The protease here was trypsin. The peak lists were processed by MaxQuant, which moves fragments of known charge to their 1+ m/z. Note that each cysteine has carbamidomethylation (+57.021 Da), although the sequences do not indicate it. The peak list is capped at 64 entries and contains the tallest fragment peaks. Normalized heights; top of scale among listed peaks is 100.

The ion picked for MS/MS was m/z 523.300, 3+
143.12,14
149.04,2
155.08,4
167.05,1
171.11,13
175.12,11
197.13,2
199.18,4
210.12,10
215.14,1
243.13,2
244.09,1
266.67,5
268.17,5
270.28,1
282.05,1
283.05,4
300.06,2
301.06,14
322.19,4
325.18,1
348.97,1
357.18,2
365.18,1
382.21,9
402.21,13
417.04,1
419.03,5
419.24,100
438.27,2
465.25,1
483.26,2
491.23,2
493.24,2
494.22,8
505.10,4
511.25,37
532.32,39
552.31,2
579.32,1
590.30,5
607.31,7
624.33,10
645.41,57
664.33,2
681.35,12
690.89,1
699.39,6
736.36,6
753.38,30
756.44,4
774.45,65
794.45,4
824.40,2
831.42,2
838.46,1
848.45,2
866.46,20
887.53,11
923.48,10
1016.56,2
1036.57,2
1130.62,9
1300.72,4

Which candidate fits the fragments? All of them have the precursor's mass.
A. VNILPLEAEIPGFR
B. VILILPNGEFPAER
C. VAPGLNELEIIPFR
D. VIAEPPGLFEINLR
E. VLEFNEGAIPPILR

Option C. b and y ions matched to peaks: 2 for A, 1 for B, 22 for C, 1 for D and 1 for E.

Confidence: 0.99
Interpreted peaks:
143.12,a2
155.08,int(PG)
171.11,b2
175.12,y1
210.12,y3++
215.14,int(EL-CO)
243.13,int(EL)
244.09,int(NE)
266.67,y4++
268.17,b3
322.19,y2
325.18,b4
357.18,int(LNE)
382.21,int(PGLN)
402.21,y3-NH3
419.24,y3
438.27,b5
511.25,int(PGLNE)
532.32,y4
552.31,b6
645.41,y5
664.33,b7-NH3
681.35,b7
690.89,y12-NH3++
699.39,y12++
756.44,y6-H2O
774.45,y6
794.45,b8
887.53,y7
923.48,b9
1016.56,y8
1036.57,b10
1130.62,y9
1300.72,y11